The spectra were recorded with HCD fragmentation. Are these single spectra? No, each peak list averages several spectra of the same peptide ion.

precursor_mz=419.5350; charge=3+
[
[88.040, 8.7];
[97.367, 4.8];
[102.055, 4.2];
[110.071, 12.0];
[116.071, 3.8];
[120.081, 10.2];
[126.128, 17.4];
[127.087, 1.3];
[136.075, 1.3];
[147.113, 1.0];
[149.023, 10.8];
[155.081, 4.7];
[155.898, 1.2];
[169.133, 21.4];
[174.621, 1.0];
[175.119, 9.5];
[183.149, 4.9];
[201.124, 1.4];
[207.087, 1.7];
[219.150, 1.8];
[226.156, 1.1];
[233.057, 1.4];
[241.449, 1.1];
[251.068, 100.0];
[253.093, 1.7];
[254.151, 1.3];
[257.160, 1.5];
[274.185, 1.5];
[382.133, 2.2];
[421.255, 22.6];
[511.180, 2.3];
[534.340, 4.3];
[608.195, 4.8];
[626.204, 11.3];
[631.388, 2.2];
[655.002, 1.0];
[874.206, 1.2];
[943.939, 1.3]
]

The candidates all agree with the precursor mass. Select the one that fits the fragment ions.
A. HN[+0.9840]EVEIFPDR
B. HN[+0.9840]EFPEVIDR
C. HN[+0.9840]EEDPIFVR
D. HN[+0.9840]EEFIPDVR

C
Matched b and y ion counts: 3 for A, 3 for B, 9 for C and 5 for D.

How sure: confident, 99%
What each peak is:
y1: 175.119
y2: 274.185
y3: 421.255
y4: 534.340
y5: 631.388
b2: 253.093
b3: 382.133
b4: 511.180
b5: 626.204
y2-NH3: 257.160
b5-H2O: 608.195
Imm-D: 88.040
Imm-E: 102.055
Imm-H: 110.071
Imm-F: 120.081